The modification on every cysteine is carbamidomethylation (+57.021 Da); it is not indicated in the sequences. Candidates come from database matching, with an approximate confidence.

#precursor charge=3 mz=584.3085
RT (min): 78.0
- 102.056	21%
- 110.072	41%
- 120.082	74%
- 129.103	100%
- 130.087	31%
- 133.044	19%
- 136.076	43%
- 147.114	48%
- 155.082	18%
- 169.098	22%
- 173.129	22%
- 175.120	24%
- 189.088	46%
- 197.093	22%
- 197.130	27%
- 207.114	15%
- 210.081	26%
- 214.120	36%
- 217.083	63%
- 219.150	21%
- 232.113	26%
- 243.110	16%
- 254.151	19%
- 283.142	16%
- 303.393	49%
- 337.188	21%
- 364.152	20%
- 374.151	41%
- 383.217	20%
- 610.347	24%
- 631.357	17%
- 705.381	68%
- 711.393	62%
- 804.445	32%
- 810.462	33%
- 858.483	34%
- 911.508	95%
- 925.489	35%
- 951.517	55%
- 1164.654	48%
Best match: VNCVNPGVTVTNLHAR
Posterior probability: 0.99
Mods: only the fixed ones
Theoretical neutral mass: 1749.8944 Da
Error: +5.3 ppm
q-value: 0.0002
Measured neutral mass: 1749.904 Da
Ion assignments: 110.072 is imm H; 133.044 is imm C(cam); 175.120 is y(1); 197.093 is b(2)-NH3; 214.120 is b(2); 254.151 is int PGV; 374.151 is b(3); 383.217 is y(3); 610.347 is y(5); 711.393 is y(6); 810.462 is y(7); 911.508 is y(8); 1164.654 is y(11)

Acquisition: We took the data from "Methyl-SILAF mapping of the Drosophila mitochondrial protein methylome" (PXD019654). Sample origin: Drosophila melanogaster. Digestion: trypsin. Ion dissociation was performed by HCD.